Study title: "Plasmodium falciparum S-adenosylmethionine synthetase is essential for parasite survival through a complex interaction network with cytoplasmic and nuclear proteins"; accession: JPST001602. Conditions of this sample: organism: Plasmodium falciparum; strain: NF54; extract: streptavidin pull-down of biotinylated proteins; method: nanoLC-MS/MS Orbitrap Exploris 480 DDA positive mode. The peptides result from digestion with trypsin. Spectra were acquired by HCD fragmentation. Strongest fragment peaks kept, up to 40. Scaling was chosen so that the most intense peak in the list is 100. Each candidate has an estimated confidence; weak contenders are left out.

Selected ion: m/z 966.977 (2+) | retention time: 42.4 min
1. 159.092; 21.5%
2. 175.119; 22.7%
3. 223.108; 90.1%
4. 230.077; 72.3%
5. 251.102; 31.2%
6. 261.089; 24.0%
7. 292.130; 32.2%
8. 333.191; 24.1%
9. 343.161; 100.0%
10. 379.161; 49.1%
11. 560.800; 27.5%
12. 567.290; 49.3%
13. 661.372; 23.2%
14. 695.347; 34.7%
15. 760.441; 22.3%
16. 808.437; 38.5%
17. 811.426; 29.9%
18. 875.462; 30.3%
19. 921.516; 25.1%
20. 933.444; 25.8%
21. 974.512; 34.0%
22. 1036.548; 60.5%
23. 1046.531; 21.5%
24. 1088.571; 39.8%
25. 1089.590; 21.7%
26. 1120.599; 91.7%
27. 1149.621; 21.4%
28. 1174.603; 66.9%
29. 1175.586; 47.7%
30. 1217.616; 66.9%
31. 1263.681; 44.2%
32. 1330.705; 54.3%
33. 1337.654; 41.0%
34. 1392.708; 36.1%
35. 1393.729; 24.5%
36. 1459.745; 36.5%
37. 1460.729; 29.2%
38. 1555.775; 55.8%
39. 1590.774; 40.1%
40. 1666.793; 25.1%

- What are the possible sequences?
  NDIMELENVDVMLLER, confident, 99%

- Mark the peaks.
  * 175.119 = y(1)
* 230.077 = b(2)
* 343.161 = b(3)
* 661.372 = y(5)
* 760.441 = y(6)
* 875.462 = y(7)
* 1088.571 = y(9)
* 1217.616 = y(10)
* 1330.705 = y(11)
* 1459.745 = y(12)
* 1590.774 = y(13)

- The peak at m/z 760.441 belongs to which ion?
  Ion: y(6). m/z: 760.441. Corresponds to the last 6 residues (VMLLER), charge 1+.

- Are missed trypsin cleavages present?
  No, none.